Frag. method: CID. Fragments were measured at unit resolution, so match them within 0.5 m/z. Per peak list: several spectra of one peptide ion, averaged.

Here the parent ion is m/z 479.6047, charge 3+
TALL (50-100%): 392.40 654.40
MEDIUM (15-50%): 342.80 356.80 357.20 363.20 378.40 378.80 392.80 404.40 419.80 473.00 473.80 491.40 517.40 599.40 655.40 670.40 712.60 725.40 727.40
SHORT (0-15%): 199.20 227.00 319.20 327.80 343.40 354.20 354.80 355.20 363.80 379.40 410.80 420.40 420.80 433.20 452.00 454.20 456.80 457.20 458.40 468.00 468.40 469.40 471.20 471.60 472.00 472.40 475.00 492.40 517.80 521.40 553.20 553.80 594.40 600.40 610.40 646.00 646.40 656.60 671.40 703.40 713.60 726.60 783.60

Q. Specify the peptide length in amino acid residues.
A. It has 13 residues.

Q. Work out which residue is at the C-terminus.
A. Lysine [K].

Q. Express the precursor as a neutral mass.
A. In daltons, 1435.792, from (m/z − 1.00728) × 3.

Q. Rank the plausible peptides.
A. DKEILLAYSSVAK
Confidence: confident, 99%

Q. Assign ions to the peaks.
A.
ion	m/z
y6	654.40
b7 2+	392.40
b5	599.40
y5	491.40
y7	725.40
b6	712.60
y8 2+	419.80
b6 2+	356.80
y6 isotope	655.40
y7 2+	363.20
b9 2+	517.40
y4	404.40
y7 isotope	726.60
y5 isotope	492.40
b7	783.60
b5 isotope	600.40
y6 2+	327.80
b6 isotope	713.60
b11 2+	610.40
b12 2+	646.00
y8-H2O 2+	410.80